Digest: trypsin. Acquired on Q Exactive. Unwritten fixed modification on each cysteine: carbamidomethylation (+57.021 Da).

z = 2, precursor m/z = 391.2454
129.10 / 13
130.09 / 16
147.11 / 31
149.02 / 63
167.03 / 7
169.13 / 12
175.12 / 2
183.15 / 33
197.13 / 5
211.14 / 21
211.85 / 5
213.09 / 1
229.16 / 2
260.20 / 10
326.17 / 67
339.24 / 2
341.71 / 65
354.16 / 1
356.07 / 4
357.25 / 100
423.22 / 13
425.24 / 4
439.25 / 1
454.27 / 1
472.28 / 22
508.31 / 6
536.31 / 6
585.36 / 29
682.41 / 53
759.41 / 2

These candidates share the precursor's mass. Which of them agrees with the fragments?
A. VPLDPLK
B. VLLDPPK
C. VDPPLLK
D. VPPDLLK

VPLDPLK, labeled A. Count the b and y ions that match: 9 for A, 3 for B, 4 for C and 6 for D.

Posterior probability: 99%
Fragment assignments: 357.25 -> y3 | 326.17 -> int. PLD | 341.71 -> y6^2 | 682.41 -> y6 | 183.15 -> int. PL-28 | 147.11 -> y1 | 585.36 -> y5 | 472.28 -> y4 | 211.14 -> int. PL | 130.09 -> y1-17 | 423.22 -> int. PLDP | 129.10 -> y1-18 | 169.13 -> a2 | 260.20 -> y2 | 536.31 -> int. PLDPL | 197.13 -> b2 | 425.24 -> b4 | 339.24 -> y3-18 | 213.09 -> int. DP | 439.25 -> int. LDPL | 454.27 -> y4-18